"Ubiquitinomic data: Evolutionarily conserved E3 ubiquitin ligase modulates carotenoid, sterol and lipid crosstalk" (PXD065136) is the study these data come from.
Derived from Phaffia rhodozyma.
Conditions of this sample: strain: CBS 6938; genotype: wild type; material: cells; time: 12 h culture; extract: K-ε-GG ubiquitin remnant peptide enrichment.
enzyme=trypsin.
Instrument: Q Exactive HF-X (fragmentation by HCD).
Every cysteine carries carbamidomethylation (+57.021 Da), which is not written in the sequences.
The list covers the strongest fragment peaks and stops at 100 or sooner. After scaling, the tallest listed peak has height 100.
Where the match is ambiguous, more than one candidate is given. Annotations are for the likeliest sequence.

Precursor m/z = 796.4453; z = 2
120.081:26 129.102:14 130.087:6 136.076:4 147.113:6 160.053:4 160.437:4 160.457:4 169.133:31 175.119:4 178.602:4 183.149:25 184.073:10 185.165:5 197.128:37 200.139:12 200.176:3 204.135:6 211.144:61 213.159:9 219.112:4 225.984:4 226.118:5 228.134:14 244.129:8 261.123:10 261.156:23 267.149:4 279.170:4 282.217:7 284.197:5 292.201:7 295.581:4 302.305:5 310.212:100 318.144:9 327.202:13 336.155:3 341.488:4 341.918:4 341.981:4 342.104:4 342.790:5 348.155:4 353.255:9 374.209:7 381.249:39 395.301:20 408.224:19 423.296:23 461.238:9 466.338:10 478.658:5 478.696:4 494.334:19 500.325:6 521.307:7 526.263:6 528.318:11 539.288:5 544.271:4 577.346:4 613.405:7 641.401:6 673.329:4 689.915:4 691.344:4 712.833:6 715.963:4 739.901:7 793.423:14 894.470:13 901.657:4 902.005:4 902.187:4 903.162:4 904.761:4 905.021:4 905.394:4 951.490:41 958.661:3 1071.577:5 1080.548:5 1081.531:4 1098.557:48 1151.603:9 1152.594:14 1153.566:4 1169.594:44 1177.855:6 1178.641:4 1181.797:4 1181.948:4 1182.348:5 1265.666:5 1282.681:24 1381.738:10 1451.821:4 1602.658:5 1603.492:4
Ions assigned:
* 120.08 = imm. F
* 129.10 = y1-H2O
* 130.09 = y1-NH3
* 147.11 = y1
* 169.13 = internal PV-CO
* 183.15 = a2
* 185.17 = internal VL-CO
* 197.13 = internal PV
* 200.14 = internal NL-CO
* 211.14 = b2
* 213.16 = internal VL
* 219.11 = internal AF
* 228.13 = internal NL
* 244.13 = y2-NH3
* 261.16 = y2
* 282.22 = a3
* 284.20 = internal VLA
* 292.20 = b3-H2O
* 310.21 = b3
* 381.25 = internal PVLA
* 395.30 = a4
* 408.22 = y3
* 423.30 = b4
* 466.34 = a5
* 494.33 = b5
* 521.31 = y4
* 528.32 = internal PVLAF
* 613.41 = a6
* 641.40 = b6
* 739.90 = y14++
* 793.42 = y7
* 894.47 = y8
* 951.49 = y9
* 1071.58 = b11
* 1080.55 = y10-H2O
* 1081.53 = y10-NH3
* 1098.56 = y10
* 1169.59 = y11
* 1282.68 = y12
* 1381.74 = y13
Ranked matches:
1) LPVLAFGTGTNLFNK	0.99
Modified residues: none; Precursor error: -0.6 ppm; Matched intensity: 72%; Backbone bonds with an ion: 12 of 14; Order taken from the database: G9-N11